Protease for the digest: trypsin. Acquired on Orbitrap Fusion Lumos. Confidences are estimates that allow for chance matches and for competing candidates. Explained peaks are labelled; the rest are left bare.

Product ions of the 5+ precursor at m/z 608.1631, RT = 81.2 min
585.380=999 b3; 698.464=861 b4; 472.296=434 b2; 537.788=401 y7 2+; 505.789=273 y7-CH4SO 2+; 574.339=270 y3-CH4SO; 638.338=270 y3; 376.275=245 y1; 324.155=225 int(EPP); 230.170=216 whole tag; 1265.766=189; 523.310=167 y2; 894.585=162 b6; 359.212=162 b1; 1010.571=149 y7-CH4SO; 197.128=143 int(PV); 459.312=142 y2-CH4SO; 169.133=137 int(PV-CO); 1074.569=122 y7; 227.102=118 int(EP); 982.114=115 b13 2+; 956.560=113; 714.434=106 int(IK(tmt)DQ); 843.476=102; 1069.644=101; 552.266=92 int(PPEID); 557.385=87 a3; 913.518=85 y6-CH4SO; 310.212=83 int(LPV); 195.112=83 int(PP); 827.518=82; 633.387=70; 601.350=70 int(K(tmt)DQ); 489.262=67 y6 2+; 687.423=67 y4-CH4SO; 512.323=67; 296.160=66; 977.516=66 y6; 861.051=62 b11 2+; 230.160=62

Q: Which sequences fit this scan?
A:
#1 (tmt)-ELLLPVLIK(tmt)DQLEPPEIDM(ox)K(tmt) - confident

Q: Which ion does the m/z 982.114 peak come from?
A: m/z 982.114 is b13 2+: the first 13 residues (ELLLPVLIKDQLE), charge 2+.